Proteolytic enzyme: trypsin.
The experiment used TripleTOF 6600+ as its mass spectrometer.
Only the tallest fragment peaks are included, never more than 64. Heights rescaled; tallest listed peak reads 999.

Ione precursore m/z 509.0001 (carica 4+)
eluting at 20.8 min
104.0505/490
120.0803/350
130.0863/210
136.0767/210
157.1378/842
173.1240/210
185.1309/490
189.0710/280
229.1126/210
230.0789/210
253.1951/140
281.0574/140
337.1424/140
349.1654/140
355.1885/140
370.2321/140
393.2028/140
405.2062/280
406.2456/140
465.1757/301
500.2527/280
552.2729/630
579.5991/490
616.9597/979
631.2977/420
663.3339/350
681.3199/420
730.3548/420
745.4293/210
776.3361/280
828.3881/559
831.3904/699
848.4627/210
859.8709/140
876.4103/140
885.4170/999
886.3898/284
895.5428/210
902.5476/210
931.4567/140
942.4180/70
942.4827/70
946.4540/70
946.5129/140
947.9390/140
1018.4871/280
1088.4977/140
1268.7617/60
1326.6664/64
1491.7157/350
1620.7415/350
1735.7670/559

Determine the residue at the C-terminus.
Lysine, K.

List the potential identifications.
#1 ALLDEFRNNETVDHMTK (high, 99%)

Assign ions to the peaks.
631.2977 -> y5+; 730.3548 -> y6+; 831.3904 -> y7+; 1491.7157 -> y12+; 1620.7415 -> y13+; 1735.7670 -> y14+; 616.9597 -> y15+++; 185.1309 -> b2+; 552.2729 -> b14+++; 130.0863 -> y1-NH3+; 942.4180 -> y8-H2O+; 859.8709 -> y14-NH3++; 942.4827 -> b8-NH3+; 104.0505 -> M immonium; 120.0803 -> F immonium

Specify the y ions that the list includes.
y5, y6, y7, y12, y13, y14 and y15.